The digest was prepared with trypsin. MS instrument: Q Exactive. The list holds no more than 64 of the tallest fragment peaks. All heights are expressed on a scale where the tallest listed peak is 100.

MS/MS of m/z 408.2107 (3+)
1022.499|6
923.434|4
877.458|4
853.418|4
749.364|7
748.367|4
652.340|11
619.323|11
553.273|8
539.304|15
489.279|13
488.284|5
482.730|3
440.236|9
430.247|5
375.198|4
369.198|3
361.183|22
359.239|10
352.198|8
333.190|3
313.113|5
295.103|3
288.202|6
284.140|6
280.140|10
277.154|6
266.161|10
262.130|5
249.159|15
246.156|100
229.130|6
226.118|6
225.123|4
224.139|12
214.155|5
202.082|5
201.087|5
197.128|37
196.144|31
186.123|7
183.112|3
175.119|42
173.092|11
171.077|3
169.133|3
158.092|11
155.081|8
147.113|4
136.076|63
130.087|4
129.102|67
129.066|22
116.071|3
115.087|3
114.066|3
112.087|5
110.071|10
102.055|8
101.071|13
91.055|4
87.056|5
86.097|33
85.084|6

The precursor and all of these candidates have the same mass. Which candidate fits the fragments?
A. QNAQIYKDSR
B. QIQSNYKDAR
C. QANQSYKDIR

(B)

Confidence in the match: firm
Marked peaks:
- 86.097: immonium L/I
- 87.056: immonium N
- 101.071: a1
- 112.087: immonium R-17
- 136.076: immonium Y
- 158.092: y1-17
- 175.119: y1
- 202.082: internal SN
- 214.155: a2
- 224.139: b2-18
- 225.123: b2-17
- 229.130: y2-17
- 246.156: y2
- 352.198: b3-18
- 361.183: y3
- 482.730: y8-17^2+
- 489.279: y4
- 553.273: b5-18
- 652.340: y5
- 748.367: y6-18
- 749.364: y6-17
- 853.418: y7